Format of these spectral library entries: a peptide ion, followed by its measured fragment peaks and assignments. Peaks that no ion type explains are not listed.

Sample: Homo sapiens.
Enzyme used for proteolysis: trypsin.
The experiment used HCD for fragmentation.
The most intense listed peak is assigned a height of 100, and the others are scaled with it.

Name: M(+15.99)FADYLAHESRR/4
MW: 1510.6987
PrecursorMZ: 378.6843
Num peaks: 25
209.630 21 y3 2+
228.789 12 y5 3+
252.468 16 y6 3+
267.116 31 a2
274.152 10 y4 2+
295.111 13 b2
334.168 24 y5-NH3 2+
338.147 8 internal-AHE
342.680 95 y5 2+
344.517 9 y8 3+
362.683 32 prec-CH4SO 4+
362.933 21 prec-CH4SO 4+ 13C
366.147 8 b3
369.686 23 y6-NH3 2+
417.177 38 b4-CH4SO
418.252 13 y3
434.741 100 y7 2+
481.175 22 b4
516.272 52 y8 2+
530.269 19 y4-NH3
547.294 10 y4
573.787 42 y9 2+
580.240 55 b5-CH4SO
609.304 22 y10 2+
693.324 11 b6-CH4SO
Reliability: near certain, 99%